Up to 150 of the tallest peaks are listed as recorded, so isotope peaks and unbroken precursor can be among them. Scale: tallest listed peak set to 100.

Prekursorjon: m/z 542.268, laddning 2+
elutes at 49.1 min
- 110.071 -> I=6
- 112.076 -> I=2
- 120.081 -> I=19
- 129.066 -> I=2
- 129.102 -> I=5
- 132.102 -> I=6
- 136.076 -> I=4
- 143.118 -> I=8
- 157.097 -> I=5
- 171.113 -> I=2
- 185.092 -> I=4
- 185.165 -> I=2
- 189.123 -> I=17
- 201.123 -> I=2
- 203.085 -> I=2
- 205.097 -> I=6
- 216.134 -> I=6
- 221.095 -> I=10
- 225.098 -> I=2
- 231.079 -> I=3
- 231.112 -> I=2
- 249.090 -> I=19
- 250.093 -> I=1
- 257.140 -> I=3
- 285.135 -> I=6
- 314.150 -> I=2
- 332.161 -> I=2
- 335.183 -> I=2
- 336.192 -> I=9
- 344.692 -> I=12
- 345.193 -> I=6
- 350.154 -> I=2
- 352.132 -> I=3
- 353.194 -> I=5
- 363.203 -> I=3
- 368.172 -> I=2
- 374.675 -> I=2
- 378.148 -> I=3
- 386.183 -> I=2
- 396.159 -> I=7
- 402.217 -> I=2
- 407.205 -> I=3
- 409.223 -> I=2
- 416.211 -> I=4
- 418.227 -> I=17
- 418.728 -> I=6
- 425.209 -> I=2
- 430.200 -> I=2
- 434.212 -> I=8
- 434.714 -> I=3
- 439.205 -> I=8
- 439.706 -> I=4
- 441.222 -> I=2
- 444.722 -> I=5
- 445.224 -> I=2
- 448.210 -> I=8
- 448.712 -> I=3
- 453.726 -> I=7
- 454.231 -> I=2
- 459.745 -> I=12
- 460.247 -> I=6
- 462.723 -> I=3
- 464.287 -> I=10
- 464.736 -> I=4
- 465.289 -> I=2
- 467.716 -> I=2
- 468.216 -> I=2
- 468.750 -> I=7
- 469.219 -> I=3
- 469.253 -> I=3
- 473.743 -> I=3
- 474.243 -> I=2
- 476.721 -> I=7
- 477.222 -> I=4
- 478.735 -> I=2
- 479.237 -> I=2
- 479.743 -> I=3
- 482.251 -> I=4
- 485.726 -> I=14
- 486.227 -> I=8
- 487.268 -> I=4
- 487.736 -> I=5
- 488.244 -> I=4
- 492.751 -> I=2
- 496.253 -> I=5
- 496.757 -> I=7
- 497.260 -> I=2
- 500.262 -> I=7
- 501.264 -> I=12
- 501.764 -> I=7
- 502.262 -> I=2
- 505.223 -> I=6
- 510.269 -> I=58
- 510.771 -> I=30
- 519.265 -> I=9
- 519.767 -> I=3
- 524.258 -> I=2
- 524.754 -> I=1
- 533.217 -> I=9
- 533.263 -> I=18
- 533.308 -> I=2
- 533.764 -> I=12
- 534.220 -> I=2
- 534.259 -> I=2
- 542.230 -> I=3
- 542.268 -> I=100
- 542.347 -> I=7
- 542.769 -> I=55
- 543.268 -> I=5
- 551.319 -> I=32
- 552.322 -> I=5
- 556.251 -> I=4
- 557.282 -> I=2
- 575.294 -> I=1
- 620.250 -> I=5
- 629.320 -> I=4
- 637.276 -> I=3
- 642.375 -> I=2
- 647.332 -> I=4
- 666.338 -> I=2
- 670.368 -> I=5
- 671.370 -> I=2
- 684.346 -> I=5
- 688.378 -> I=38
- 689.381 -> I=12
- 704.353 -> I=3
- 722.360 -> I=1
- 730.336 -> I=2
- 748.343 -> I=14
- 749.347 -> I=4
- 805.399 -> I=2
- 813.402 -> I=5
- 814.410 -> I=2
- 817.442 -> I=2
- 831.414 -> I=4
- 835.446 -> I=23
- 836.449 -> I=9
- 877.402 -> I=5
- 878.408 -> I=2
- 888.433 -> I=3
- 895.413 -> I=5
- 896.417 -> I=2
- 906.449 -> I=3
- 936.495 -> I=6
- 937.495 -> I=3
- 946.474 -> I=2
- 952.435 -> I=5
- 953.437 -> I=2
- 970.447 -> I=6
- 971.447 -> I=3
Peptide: M(+15.99)TFHSKFGI
Match confidence: 99%
Modifications: oxidation on M1; Chemical formula: C50H74N12O13S; Theoretical neutral mass: 1082.5219 Da; Intensity explained: 76%
Fragment assignments: 132.102 is y1, 189.123 is y2, 336.192 is y3, 464.287 is y4, 551.319 is y5, 688.378 is y6, 344.692 is y6^2, 835.446 is y7, 418.227 is y7^2, 936.495 is y8, 468.750 is y8^2, 249.090 is b2, 396.159 is b3, 533.217 is b4, 620.250 is b5, 748.343 is b6, 374.675 is b6^2, 895.413 is b7, 448.210 is b7^2, 952.435 is b8, 476.721 is b8^2, 171.113 is y2-18, 533.308 is y5-18, 670.368 is y6-18, 817.442 is y7-18, 409.223 is y7-18^2, 459.745 is y8-18^2, 185.092 is b2-64, 231.079 is b2-18, 332.161 is b3-64, 378.148 is b3-18, 469.219 is b4-64, 556.251 is b5-64, 684.346 is b6-64, 730.336 is b6-18, 831.414 is b7-64, 877.402 is b7-18, 439.205 is b7-18^2, 888.433 is b8-64, 467.716 is b8-18^2, 221.095 is a2, 505.223 is a4, 510.269 is p-64^2, 533.263 is p-18^2, 542.268 is p^2, 205.097 is internal FG, 216.134 is internal SK, 225.098 is internal HS, 257.140 is internal FH-28, 285.135 is internal FH, 335.183 is internal HSK-18, 345.193 is internal SKF-18, 353.194 is internal HSK, 363.203 is internal SKF, 368.172 is internal TFH-18, 386.183 is internal TFH, 500.262 is internal FHSK, 110.071 is imm H, 120.081 is imm F, 250.093 is b2 iso1, 418.728 is y7^2 iso1, 439.706 is b7-18^2 iso1, 448.712 is b7^2 iso1, 460.247 is y8-18^2 iso1, 465.289 is y4 iso1, 468.216 is b8-18^2 iso1, 469.253 is y8^2 iso1, 477.222 is b8^2 iso1, 510.771 is p-64^2 iso1, 533.764 is p-18^2 iso1, 542.769 is p^2 iso1, 543.268 is p^2 iso2, 552.322 is y5 iso1, 671.370 is y6-18 iso1, 689.381 is y6 iso1, 749.347 is b6 iso1, 836.449 is y7 iso1, 878.408 is b7-18 iso1, 896.417 is b7 iso1, 937.495 is y8 iso1, 953.437 is b8 iso1

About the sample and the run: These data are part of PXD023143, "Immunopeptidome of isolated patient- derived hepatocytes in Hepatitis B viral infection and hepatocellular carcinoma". The sample analysed here came from Homo sapiens. Data were acquired on peptides that had not been treated with a protease. For these measurements the instrument was Orbitrap Fusion Lumos and fragmentation was done by HCD.